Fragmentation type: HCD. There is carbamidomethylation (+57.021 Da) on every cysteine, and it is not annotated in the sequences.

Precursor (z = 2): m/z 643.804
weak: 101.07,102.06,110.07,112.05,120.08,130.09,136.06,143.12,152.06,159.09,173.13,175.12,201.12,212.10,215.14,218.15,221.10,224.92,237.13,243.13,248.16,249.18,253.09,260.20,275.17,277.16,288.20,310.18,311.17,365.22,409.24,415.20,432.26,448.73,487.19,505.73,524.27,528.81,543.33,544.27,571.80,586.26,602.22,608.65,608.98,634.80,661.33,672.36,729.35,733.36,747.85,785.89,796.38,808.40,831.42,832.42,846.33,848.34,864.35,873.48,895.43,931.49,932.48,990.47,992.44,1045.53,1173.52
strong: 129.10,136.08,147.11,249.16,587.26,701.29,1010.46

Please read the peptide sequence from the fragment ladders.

The precursor m/z of 643.804 at charge 2+ translates to a neutral mass of 1285.593 Da.

y ions read from the C-terminal end; the starting point is water plus a proton (19.018):
y1 147.11: +128.09 = K
y2 310.18: +163.07 = Y
y3 409.24: +99.06 = V
y4 524.27: +115.03 = D
y5 661.33: +137.06 = H
y6 808.40: +147.07 = F
y7 895.43: +87.03 = S
y8 1010.46: +115.03 = tentatively D
y9 1173.52: +163.06 = Y
Delta (MH+ - last y): 113.08 = L/I

What the steps support is LY(115.03 Da)SFHDVYK; they leave the rest open. Mass does not tell L from I, so L stands for either.

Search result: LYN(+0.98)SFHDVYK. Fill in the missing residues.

115.03 Da is N(+0.98), whose residues add up to 115.027.
Peptide mass: 1285.598 Da (calculated).

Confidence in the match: high, 99%
Identified fragments:
immonium Y	136.08
a(2)	249.16
y(8)	1010.46
y(1)-H2O	129.10
y(1)	147.11
y(9)^2	587.26
y(8)^2	505.73
immonium H	110.07
y(7)	895.43
y(1)-NH3	130.09
b(2)	277.16
y(9)	1173.52
y(4)	524.27
y(2)	310.18
internal-N(+0.98)SFH	487.19
y(6)	808.40
y(5)	661.33
immonium F	120.08
internal-HD	253.09
y(8)-H2O	992.44
y(3)	409.24
parent-H2O^2	634.80